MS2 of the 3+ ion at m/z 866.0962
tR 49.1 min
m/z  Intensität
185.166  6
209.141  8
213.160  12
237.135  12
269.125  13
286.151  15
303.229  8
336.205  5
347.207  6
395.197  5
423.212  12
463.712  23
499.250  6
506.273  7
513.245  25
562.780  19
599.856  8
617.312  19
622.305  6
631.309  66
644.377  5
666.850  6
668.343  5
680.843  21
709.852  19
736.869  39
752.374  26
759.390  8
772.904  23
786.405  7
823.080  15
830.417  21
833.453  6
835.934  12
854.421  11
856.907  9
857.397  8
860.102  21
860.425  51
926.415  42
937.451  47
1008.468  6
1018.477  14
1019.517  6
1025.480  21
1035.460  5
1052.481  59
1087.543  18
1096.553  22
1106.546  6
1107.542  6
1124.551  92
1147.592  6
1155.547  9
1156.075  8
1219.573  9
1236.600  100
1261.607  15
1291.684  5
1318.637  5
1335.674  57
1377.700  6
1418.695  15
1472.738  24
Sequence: ERHPGSFDVVHVK(+56.03)DANGNSFATR
Reliability: highly likely, 90%
Mods: propionylation on K13; Chemical formula: C112H170N36O36; Theoretical neutral mass: 2595.2578 Da; Explained intensity: 82%; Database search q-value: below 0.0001; Neutral mass: 2595.267 Da
Assigned peaks:
  209.141 int VH-CO
  237.135 int VH
  269.125 b2-NH3
  286.151 b2
  336.205 int VVH
  347.207 y3
  423.212 b3
  463.712 b8^2
  513.245 b9^2
  562.780 b10^2
  622.305 b11-H2O^2
  631.309 b11^2
  668.343 y12^2
  680.843 b12^2
  736.869 y13^2
  752.374 y7
  772.904 b13^2
  786.405 y14^2
  823.080 y22^3
  830.417 b14^2
  835.934 y15^2
  860.102 precursor-H2O^3
  860.425 precursor-NH3^3
  926.415 b8
  937.451 y9
  1025.480 b9
  1035.460 y10-NH3
  1052.481 y10
  1087.543 y20^2
  1096.553 a10
  1106.546 b10-H2O
  1107.542 b10-H2O+i
  1124.551 b10
  1156.075 y21^2
  1219.573 y11-NH3
  1236.600 y11
  1261.607 b11
  1318.637 y12-NH3
  1335.674 y12
  1472.738 y13

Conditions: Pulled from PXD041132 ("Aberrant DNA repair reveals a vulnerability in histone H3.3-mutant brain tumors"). The sample originates from Homo sapiens. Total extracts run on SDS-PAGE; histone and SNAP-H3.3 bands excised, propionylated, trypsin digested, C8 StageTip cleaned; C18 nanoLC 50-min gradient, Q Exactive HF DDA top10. Sample details: strain: U2OS; material: cells (histone gel bands from total extract). Proteins were cut into peptides with trypsin. How were the spectra acquired? On Q Exactive HF, using HCD.